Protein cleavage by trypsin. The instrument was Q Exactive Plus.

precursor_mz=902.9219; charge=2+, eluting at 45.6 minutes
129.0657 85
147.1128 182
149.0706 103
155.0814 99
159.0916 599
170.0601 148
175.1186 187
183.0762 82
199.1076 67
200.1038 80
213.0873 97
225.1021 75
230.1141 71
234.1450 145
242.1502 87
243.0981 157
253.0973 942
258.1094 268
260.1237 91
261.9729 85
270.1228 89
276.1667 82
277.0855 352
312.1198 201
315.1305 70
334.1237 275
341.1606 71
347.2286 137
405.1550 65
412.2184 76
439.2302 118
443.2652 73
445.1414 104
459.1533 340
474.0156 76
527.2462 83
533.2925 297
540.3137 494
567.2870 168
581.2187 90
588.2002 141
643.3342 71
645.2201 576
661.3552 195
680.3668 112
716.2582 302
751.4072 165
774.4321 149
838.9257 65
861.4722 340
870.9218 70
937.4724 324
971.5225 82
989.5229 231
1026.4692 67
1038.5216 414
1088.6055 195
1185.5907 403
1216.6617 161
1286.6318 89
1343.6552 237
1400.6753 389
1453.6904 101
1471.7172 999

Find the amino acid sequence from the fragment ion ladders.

Precursor m/z 902.9219 at 2+ works out to 1803.829 Da neutral mass.

The y series is read from the C-terminus and starts from water plus a proton (19.018):
y1 175.1186: +156.1008 = R
y2 276.1667: +101.0481 = T
y3 439.2302: +163.0635 = Y
y4 567.2870: +128.0568 = Q
y5 680.3668: +113.0798 = L/I
y6 751.4072: +71.0404 = A
y(n) 937.4724: +186.0652 = tentatively W, or A + D, or E + G, order unknown
y(n) 1038.5216: +101.0492 = T
y(n) 1185.5907: +147.0691 = F
y(n) 1286.6318: +101.0411 = T
y(n) 1343.6552: +57.0234 = G
y(n) 1400.6753: +57.0201 = G
y(n) 1471.7172: +71.0419 = A
Spacing between the final y ion and MH+: 333.12 = tentatively M(+15.99) + W, order unknown

b ions in order from the N-terminus, measured from a proton (1.007):
b2 334.1237: +333.1164 = tentatively M(+15.99) + W, order unknown
b3 405.1550: +71.0313 = A

Result: {333.1164}AGGTFT{186.0652}ALQYTR, incomplete where a mass is shown. L = Leu or Ile.

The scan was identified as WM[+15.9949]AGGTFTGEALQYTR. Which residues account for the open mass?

Gap 333.1164 -> WM[+15.9949] (333.115)
Gap 186.0652 -> GE (186.064)
The whole peptide comes to 1803.825 Da, against 1803.829 measured.

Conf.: 99%
Identified fragments: immonium W = 159.0916, y1 = 175.1186, int GEA = 258.1094, b2-CH4SO = 270.1228, y2 = 276.1667, b2 = 334.1237, b3-CH4SO = 341.1606, b3 = 405.1550, y3 = 439.2302, y4 = 567.2870, y5 = 680.3668, y6 = 751.4072, prec-CH4SO^2 = 870.9218, y8 = 937.4724, y9 = 1038.5216, y10 = 1185.5907, y11 = 1286.6318, y12 = 1343.6552, y13 = 1400.6753, y14-H2O = 1453.6904, y14 = 1471.7172